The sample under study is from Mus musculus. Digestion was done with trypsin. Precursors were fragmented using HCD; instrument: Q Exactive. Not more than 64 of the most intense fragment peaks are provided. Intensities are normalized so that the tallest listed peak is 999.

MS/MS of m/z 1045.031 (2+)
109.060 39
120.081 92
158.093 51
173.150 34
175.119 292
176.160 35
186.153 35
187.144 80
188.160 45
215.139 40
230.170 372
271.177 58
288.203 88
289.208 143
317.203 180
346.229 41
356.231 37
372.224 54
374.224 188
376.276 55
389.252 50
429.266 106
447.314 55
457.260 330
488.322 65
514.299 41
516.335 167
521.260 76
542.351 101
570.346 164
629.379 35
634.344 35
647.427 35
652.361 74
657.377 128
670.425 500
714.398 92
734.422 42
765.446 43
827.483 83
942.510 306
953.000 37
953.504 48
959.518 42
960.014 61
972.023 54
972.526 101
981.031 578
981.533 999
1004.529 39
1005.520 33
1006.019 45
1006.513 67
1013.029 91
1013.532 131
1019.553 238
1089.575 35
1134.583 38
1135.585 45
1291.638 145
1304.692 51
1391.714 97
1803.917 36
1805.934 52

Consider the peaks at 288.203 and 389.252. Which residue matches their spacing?
A residue mass of 101.048, that of threonine (T), matches the observed gap of 101.049.

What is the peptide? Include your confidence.
1. (tmt)-SGM(ox)ISGLDFSDVM(ox)VTIR, probability 99%

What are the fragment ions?
120.081 immonium F, 158.093 y1-NH3, 175.119 y1, 230.170 cleaved tag, 271.177 y2-NH3, 288.203 y2, 289.208 a1, 317.203 b1, 346.229 a2, 372.224 y3-NH3, 374.224 b2, 389.252 y3, 457.260 b3-CH4SO, 488.322 y4, 521.260 b3, 570.346 b4-CH4SO, 634.344 b4, 657.377 b5-CH4SO, 670.425 y6-CH4SO, 714.398 b6-CH4SO, 734.422 y6, 827.483 b7-CH4SO, 942.510 b8-CH4SO, 1006.513 b8, 1013.029 parent-CH4SO^2, 1013.532 parent-CH4SO^2 iso1, 1019.553 y9-CH4SO, 1089.575 b9-CH4SO, 1134.583 y10-CH4SO, 1135.585 y10-CH4SO iso1, 1291.638 b11-CH4SO, 1304.692 y12-CH4SO, 1391.714 y13-CH4SO

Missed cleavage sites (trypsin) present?
It has none.